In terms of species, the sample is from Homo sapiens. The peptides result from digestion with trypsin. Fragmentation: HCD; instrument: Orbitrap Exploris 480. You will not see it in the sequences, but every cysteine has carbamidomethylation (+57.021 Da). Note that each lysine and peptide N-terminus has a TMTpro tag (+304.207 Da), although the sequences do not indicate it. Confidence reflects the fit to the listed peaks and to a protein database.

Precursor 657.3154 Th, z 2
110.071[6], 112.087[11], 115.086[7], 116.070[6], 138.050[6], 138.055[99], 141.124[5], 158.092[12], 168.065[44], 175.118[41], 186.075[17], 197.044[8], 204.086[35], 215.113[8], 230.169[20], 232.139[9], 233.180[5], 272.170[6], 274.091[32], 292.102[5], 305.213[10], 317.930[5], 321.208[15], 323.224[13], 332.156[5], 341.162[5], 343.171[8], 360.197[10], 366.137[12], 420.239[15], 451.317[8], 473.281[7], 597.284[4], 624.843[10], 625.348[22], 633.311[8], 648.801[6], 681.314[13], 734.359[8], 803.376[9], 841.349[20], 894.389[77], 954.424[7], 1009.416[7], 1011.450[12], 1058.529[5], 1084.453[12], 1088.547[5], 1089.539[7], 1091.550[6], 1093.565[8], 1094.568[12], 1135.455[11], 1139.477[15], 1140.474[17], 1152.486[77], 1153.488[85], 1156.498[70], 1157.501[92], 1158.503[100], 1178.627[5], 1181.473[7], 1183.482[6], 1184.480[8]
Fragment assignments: 112.087 (imm(R-NH3)), 158.092 (y1-NH3), 175.118 (y1), 215.113 (y2-NH3), 232.139 (y2), 305.213 (intact tag), 343.171 (y4-NH3), 360.197 (y4), 420.239 (b1), 473.281 (y5), 633.311 (y6), 648.801 (precursor-NH3(2+)), 681.314 (b3), 734.359 (y7), 841.349 (b4), 894.389 (y8), 954.424 (b5), 1011.450 (b6)
Proposed peptides:
1. DCTCIGAGR - 99%
Mods: only the fixed ones
Chemical formula: C45[13C]7H89N15[15N]2O18S2
Theoretical neutral mass: 1312.6188 Da
Precursor error: -2.0 ppm
Bond coverage: 8 of 8
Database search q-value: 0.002
Protein's organism: Homo sapiens
Termini: one end was not made by the enzyme
Residues whose order the peaks leave open: none